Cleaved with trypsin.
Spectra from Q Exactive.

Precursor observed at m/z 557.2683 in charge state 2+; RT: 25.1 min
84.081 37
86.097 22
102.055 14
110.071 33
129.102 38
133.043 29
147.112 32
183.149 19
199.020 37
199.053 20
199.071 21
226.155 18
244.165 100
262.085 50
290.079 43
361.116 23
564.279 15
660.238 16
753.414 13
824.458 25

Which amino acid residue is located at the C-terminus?
Lysine (K).

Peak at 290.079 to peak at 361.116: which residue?
The residue mass of alanine (A) is 71.037, which matches the gap of 71.037.

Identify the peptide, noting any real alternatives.
C[Carbamidomethyl]EAQGNPIPK - secure

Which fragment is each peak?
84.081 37 immonium K-17
86.097 22 immonium L/I
102.055 14 immonium E
110.071 33 none
129.102 38 y1-18
133.043 29 a1
147.112 32 y1
183.149 19 none
199.020 37 none
199.053 20 none
199.071 21 none
226.155 18 y2-18
244.165 100 y2
262.085 50 a2
290.079 43 b2
361.116 23 b3
564.279 15 none
660.238 16 b6
753.414 13 none
824.458 25 y8